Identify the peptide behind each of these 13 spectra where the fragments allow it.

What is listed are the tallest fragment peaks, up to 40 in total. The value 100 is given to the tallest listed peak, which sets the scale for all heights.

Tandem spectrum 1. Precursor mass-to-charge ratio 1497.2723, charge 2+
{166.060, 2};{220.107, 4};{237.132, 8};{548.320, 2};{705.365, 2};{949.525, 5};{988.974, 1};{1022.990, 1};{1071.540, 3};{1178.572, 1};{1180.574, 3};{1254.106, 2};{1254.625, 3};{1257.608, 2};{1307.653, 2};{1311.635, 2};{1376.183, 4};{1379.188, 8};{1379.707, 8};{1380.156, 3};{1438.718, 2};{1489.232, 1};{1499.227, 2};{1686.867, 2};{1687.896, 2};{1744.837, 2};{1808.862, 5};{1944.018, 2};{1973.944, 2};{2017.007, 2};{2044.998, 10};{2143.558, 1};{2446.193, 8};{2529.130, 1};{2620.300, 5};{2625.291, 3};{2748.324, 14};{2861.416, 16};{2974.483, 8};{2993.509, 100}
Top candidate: VHPTLGSGTAETRPPENTQAPAFFLELL
Match confidence: fairly confident
Peaks accounted for: 237.132 b_2, 548.320 b_5, 949.525 y_8, 1022.990 b_20++, 1071.540 b_21++, 1180.574 b_23++, 1254.106 b_24++, 1307.653 b_13, 1379.188 y_26++, 1438.718 y_27-H2O++, 1686.867 y_15, 1744.837 b_17, 1944.018 y_17, 1973.944 b_19, 2044.998 b_20, 2446.193 y_23, 2620.300 b_25, 2993.509 parent

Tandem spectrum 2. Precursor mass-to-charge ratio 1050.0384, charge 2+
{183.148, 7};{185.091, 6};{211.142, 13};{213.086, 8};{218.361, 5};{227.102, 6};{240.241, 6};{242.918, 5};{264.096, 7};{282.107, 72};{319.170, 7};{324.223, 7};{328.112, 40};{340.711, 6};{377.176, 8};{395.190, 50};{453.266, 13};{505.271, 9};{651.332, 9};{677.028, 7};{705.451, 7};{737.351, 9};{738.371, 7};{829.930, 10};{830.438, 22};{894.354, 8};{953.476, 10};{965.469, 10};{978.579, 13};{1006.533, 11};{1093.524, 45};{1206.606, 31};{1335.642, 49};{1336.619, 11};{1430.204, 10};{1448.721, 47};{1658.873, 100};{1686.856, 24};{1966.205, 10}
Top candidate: DPS[Formyl]LPLLELQDIMTSVSGR
Match confidence: leaning
Peaks accounted for: 183.148 int. LP-CO, 185.091 a_2, 211.142 int. LP, 213.086 b_2, 319.170 y_3, 324.223 int. LPL, 328.112 b_3, 453.266 int. PLLE, 505.271 y_5, 651.332 b_6, 737.351 y_7, 829.930 y_15++, 965.469 y_9, 1006.533 b_9, 1093.524 y_10, 1206.606 y_11, 1335.642 y_12, 1448.721 y_13, 1658.873 y_15

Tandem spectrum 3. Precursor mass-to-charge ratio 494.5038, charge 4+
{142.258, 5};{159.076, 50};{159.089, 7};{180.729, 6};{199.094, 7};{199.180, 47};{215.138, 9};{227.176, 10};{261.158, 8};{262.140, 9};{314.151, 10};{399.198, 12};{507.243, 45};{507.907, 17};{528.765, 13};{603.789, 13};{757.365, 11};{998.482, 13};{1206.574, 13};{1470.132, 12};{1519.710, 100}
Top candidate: ILTGAPCLAHLEEEVHDK
Match confidence: fairly confident
Peaks accounted for: 159.076 int. TG, 199.180 a_2, 215.138 int. LT, 227.176 b_2, 262.140 y_2, 314.151 int. PCL, 399.198 y_3, 507.243 y_13+++, 603.789 y_10++, 998.482 y_8, 1206.574 y_10, 1519.710 y_13

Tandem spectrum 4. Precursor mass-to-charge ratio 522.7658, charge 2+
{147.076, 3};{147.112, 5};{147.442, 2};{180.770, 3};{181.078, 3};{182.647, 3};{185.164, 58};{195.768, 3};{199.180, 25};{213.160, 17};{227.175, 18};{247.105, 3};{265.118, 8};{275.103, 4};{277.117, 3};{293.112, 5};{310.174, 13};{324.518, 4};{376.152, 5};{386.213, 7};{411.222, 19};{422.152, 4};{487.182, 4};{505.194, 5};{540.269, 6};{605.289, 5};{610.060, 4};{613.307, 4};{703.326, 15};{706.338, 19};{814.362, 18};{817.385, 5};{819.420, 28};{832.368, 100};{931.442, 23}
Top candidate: LVEYETYK
Match confidence: confident
Peaks accounted for: 147.112 y_1, 185.164 a_2, 213.160 b_2, 247.105 int. TY-H2O, 265.118 int. TY, 275.103 int. EY-H2O, 293.112 int. EY, 310.174 y_2, 411.222 y_3, 422.152 int. EYE, 540.269 y_4, 703.326 y_5, 814.362 y_6-H2O, 832.368 y_6, 931.442 y_7

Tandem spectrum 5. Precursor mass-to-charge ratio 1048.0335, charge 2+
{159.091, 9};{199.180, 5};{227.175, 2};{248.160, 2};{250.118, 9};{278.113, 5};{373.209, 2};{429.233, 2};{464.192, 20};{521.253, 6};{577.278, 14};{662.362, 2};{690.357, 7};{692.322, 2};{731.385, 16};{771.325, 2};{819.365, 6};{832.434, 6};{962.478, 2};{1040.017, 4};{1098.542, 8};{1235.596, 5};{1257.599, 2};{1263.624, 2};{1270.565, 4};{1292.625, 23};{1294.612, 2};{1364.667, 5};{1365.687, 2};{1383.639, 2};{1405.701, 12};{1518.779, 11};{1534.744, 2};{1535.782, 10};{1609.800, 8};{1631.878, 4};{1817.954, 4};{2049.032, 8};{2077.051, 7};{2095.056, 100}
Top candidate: NYWLLIGHHETPLSAS[Formyl]TK
Match confidence: tentative
Other contenders: NYWLLIGHHETPLS[Formyl]ASTK (tentative)
Same sequence; the site is what is uncertain.
Peaks accounted for for the first candidate: 159.091 imm. W, 199.180 int. LL-CO, 227.175 int. LL, 248.160 y_2, 250.118 a_2, 278.113 b_2, 464.192 b_3, 521.253 y_5, 577.278 b_4, 662.362 a_5, 690.357 b_5, 731.385 y_7, 832.434 y_8, 1098.542 y_10, 1235.596 y_11, 1263.624 b_10, 1292.625 y_12, 1364.667 b_11, 1405.701 y_13, 1518.779 y_14, 1631.878 y_15, 1817.954 y_16, 2095.056 parent

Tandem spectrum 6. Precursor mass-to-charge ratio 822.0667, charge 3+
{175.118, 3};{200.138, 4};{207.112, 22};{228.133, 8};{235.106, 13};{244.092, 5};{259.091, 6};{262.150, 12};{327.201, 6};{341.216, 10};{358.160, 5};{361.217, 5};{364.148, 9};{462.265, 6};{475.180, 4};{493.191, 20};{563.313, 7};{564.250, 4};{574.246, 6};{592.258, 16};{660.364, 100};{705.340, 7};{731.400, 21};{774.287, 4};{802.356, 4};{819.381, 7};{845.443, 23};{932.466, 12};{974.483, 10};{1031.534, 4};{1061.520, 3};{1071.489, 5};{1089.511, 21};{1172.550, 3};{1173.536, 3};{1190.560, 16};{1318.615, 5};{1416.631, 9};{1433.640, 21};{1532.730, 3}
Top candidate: SFEEVINLVDQTS[Formyl]ENAPTTVSR
Match confidence: leaning
Other contenders: SFEEVINLVDQT[Formyl]SENAPTTVSR (doubtful)
Same sequence; the site is what is uncertain.
Peaks accounted for for the first candidate: 175.118 y_1, 200.138 int. IN-CO, 207.112 a_2, 228.133 int. IN, 235.106 b_2, 244.092 int. DQ, 259.091 int. EE, 262.150 y_2, 327.201 int. VIN, 341.216 int. INL, 358.160 int. EEV, 361.217 y_3, 364.148 b_3, 462.265 y_4, 475.180 b_4-H2O, 493.191 b_4, 563.313 y_5, 574.246 b_5-H2O, 592.258 b_5, 660.364 y_6, 705.340 b_6, 731.400 y_7, 802.356 b_7-NH3, 819.381 b_7, 845.443 y_8, 932.466 b_8, 974.483 y_9, 1031.534 b_9, 1089.511 y_10, 1172.550 y_11-H2O, 1173.536 y_11-NH3, 1190.560 y_11, 1318.615 y_12, 1433.640 y_13

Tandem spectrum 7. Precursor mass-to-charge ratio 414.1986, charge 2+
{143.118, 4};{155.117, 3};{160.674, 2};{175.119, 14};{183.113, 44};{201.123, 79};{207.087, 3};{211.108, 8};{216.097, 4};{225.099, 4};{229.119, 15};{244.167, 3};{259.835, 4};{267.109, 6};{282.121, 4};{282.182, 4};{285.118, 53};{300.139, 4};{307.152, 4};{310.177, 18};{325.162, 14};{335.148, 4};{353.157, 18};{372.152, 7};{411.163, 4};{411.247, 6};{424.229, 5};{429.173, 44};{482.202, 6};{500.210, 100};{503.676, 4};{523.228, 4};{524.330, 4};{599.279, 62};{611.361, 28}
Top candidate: EVVAGSHE
Match confidence: confident
Peaks accounted for: 201.123 a_2, 207.087 int. SH-H2O, 211.108 b_2-H2O, 216.097 int. AGS, 225.099 int. SH, 229.119 b_2, 267.109 y_2-H2O, 282.121 int. GSH, 285.118 y_2, 300.139 y_6++, 310.177 b_3-H2O, 353.157 int. AGSH, 372.152 y_3, 411.163 y_4-H2O, 429.173 y_4, 482.202 y_5-H2O, 500.210 y_5, 599.279 y_6

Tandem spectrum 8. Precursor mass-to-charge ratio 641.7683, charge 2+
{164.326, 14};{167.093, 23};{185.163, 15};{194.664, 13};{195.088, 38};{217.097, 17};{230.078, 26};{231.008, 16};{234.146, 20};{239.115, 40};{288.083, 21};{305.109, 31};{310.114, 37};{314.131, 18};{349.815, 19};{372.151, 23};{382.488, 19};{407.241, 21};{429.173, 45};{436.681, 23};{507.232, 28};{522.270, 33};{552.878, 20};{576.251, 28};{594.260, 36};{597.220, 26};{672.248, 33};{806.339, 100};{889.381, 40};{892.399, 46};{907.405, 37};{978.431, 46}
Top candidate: HTGPNSPDTANDG
Match confidence: confident
Peaks accounted for: 230.078 int. ND, 239.115 b_2, 288.083 y_3-NH3, 305.109 y_3, 507.232 b_5, 576.251 b_6-H2O, 594.260 b_6, 672.248 y_7-NH3, 806.339 b_8, 889.381 b_9-H2O, 978.431 b_10

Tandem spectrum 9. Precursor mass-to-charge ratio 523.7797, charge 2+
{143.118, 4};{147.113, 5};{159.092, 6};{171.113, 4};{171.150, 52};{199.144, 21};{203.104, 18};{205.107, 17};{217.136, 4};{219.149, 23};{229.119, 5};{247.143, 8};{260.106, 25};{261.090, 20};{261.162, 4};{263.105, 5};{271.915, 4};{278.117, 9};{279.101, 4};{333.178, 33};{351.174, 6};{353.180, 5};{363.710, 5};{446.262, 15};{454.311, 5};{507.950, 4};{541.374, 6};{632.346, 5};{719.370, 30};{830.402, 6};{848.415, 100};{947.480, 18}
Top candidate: VVESWIGEK
Match confidence: confident
Peaks accounted for: 143.118 int. IG-CO, 147.113 y_1, 159.092 imm. W, 171.113 int. IG, 171.150 a_2, 199.144 b_2, 229.119 int. VE, 333.178 y_3, 446.262 y_4, 632.346 y_5, 719.370 y_6, 830.402 y_7-H2O, 848.415 y_7, 947.480 y_8

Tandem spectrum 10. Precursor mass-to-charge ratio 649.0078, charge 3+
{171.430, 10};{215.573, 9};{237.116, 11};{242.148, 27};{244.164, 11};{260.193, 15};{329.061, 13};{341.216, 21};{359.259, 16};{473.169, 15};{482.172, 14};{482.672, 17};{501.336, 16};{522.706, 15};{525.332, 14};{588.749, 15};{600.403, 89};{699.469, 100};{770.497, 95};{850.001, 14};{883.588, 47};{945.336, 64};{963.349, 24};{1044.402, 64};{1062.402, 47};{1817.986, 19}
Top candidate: FM[Oxidation]DHEAESVLAVVAAVLK
Match confidence: fairly confident
Peaks accounted for: 242.148 int. VAA, 260.193 y_2, 341.216 int. AVVA, 359.259 y_3, 473.169 b_8-H2O++, 482.172 b_8++, 501.336 y_5, 522.706 b_9-H2O++, 600.403 y_6, 699.469 y_7, 770.497 y_8, 883.588 y_9, 945.336 b_8-H2O, 963.349 b_8, 1044.402 b_9-H2O, 1062.402 b_9

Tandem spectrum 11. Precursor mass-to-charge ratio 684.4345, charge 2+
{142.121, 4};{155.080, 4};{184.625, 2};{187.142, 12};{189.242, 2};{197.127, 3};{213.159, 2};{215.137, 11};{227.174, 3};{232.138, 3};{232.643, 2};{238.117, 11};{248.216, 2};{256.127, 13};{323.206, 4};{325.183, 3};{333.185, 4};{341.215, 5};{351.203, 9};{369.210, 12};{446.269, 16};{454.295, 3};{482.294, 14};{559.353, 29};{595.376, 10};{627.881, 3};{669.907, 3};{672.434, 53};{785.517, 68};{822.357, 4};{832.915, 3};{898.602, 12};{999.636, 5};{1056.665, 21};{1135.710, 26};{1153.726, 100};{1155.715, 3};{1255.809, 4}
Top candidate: ITPGTILIILTGR
Match confidence: confident
Peaks accounted for: 155.080 int. PG, 187.142 a_2, 197.127 b_2-H2O, 215.137 b_2, 227.174 int. IL, 232.138 y_2, 238.117 int. TPG-H2O, 256.127 int. TPG, 333.185 y_3, 341.215 a_4, 351.203 b_4-H2O, 369.210 b_4, 446.269 y_4, 482.294 int. PGTIL, 559.353 y_5, 595.376 int. PGTILI, 627.881 y_12++, 672.434 y_6, 785.517 y_7, 898.602 y_8, 999.636 y_9, 1056.665 y_10, 1135.710 y_11-H2O, 1153.726 y_11

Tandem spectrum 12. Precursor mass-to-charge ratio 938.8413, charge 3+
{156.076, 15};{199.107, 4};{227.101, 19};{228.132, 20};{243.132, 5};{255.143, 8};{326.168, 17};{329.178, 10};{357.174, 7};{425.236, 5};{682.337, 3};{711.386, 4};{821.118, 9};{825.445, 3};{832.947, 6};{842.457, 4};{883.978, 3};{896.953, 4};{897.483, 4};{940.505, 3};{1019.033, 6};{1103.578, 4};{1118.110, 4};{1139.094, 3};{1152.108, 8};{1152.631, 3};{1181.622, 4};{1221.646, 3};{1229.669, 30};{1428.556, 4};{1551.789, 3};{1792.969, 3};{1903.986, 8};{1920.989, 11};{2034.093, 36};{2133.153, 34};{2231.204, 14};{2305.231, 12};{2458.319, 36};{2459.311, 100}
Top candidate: GGLEPEVVLQQLMSGLAHLHSLHIVH
Match confidence: fairly confident
Peaks accounted for: 156.076 y_1, 199.107 int. EP-CO, 227.101 int. EP, 228.132 b_3, 243.132 int. LE, 255.143 y_2, 326.168 int. PEV, 329.178 a_4, 357.174 b_4, 425.236 int. PEVV, 682.337 b_7, 832.947 y_15++, 842.457 y_7, 1229.669 y_22++, 1551.789 y_14, 1792.969 y_16, 1903.986 y_17-NH3, 1920.989 y_17, 2034.093 y_18, 2133.153 y_19, 2458.319 y_22, 2459.311 y_22 13C

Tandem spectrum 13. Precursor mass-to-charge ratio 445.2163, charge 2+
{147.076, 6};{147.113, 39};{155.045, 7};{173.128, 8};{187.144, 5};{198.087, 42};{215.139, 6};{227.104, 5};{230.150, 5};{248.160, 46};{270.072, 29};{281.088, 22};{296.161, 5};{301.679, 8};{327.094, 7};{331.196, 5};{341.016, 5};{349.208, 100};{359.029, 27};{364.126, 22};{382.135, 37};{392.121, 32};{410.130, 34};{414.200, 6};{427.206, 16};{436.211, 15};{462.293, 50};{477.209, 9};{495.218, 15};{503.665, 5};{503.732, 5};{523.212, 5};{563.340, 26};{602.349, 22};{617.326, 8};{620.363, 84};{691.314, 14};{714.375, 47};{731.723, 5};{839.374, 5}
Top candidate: D[Dehydrated]GDGTITTK
Match confidence: leaning
Other contenders: DGD[Dehydrated]GTITTK (doubtful)
Same sequence; the site is what is uncertain.
Peaks accounted for for the first candidate: 147.113 y_1, 155.045 b_2, 187.144 int. TI-CO, 215.139 int. TI, 230.150 y_2-H2O, 248.160 y_2, 270.072 b_3, 301.679 y_6-H2O++, 327.094 b_4, 331.196 y_3-H2O, 349.208 y_3, 410.130 b_5-H2O, 436.211 parent-H2O++, 462.293 y_4, 523.212 b_6-H2O, 563.340 y_5, 602.349 y_6-H2O, 620.363 y_6

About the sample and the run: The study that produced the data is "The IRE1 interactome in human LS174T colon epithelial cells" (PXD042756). Biological source: Homo sapiens. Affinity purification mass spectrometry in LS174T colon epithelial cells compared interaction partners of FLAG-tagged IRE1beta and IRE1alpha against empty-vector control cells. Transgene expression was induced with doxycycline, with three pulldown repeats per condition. Digestion of the proteins employed trypsin. What were the spectra measured on? Q Exactive. Peaks come from MaxQuant's processed lists, in which most multiply charged fragments are given as 1+.